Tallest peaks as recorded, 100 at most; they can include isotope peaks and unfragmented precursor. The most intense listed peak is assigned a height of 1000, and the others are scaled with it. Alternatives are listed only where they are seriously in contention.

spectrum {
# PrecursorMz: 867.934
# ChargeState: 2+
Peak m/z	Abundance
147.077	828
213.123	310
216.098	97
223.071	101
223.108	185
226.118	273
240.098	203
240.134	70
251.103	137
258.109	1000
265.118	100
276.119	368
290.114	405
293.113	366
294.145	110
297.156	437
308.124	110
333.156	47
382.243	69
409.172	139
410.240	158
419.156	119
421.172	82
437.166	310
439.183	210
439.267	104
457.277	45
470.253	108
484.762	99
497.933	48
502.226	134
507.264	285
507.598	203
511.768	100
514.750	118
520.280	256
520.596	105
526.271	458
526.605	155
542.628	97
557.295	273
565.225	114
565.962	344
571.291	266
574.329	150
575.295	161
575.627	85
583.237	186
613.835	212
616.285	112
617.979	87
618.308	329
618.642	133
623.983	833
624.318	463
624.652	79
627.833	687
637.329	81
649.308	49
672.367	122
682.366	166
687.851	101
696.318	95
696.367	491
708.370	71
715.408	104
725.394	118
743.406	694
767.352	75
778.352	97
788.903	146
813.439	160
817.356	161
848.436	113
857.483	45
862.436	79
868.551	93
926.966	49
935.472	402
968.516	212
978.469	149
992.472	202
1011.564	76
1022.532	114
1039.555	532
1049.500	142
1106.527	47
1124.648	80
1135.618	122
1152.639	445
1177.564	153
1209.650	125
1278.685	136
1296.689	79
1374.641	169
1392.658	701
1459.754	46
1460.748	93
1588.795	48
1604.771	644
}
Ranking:
1. KINTTNAPQAIGSYEQ (prob. 99%)
Calculated mass: 1733.8584 Da | Matched intensity: 39% | Backbone bonds with an ion: 10 of 15 | Protein: Reactive intermediate/imine deaminase family protein (FTL_1498, A0AAI8FTS5) | Residues: 5-20 | Residues the ladder does not order: K1-T4, T5-N6, P8-Q9
Fragment ions:
y1 147.08
y2-H2O 258.11
y2 276.12
int(GSY-H2O) 290.11
int(APQ) 297.16
int(GSY) 308.12
int(PQAI) 410.24
y3-H2O 421.17
int(GSYE) 437.17
y3 439.18
b4-H2O 439.27
b4 457.28
b9++ 484.76
b10-NH3++ 511.77
b10++ 520.28
y5-H2O 565.23
y5 583.24
b6 672.37
y6 696.32
a7 715.41
b7-H2O 725.39
b7 743.41
y7 767.35
b9 968.52
y9 992.47
a10 1011.56
b10-NH3 1022.53
b10 1039.56
a11 1124.65
b11-NH3 1135.62
b11 1152.64
b12 1209.65
b13-H2O 1278.69
b13 1296.69
b14 1459.75
b15 1588.80

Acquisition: Undigested sample; no protease applied. Source instrument: Q Exactive.